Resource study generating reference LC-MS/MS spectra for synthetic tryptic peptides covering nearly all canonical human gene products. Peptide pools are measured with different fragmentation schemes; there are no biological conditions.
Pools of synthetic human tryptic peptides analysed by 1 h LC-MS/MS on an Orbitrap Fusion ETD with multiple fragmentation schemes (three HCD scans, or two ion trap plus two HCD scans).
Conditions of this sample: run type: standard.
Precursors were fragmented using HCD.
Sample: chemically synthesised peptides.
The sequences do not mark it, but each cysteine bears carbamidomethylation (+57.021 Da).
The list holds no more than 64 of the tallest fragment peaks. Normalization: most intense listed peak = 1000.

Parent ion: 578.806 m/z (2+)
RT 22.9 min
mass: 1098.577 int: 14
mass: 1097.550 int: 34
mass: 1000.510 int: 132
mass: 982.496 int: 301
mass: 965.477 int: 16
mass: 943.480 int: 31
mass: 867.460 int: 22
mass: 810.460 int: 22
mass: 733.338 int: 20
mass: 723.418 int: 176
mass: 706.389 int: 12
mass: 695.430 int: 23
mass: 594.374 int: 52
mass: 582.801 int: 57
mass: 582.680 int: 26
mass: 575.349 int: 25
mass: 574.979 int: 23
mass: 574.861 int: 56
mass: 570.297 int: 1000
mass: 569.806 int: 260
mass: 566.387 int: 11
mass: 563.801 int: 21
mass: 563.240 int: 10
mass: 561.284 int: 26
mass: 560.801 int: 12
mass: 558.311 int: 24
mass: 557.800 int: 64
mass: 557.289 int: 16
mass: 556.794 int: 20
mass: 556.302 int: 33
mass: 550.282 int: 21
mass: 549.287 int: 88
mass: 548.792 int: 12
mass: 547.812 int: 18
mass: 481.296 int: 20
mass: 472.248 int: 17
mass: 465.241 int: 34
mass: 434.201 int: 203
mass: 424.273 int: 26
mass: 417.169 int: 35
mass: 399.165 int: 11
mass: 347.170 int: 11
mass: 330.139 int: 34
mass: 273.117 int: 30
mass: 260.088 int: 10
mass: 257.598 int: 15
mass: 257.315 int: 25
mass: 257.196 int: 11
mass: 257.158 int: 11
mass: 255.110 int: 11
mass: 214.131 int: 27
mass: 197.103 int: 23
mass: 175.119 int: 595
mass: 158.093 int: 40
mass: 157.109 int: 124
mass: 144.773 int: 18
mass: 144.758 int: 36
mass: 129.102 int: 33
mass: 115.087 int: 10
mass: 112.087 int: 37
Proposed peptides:
#1 RGPLGLESGDR | 0.99
PTMs: none | Molecular formula: C47H81N17O17 | Share of listed intensity explained: 80% | Observed mass: 1155.597 Da | Order not shown by the fragments: P3-L4
Fragment annotation: 175.119 y1+; 347.170 y3+; 434.201 y4+; 563.240 y5+; 733.338 y7+; 943.480 y9+; 472.248 y9++; 1000.510 y10+; 214.131 b2+; 424.273 b4+; 481.296 b5+; 594.374 b6+; 723.418 b7+; 810.460 b8+; 867.460 b9+; 982.496 b10+; 157.109 y1-H2O+; 158.093 y1-NH3+; 273.117 y2-NH3+; 330.139 y3-NH3+; 417.169 y4-NH3+; 197.103 b2-NH3+; 706.389 b7-NH3+; 965.477 b10-NH3+; 569.806 parent-H2O++; 570.297 parent-NH3++; 260.088 internal-SGD; 112.087 Imm-R-NH3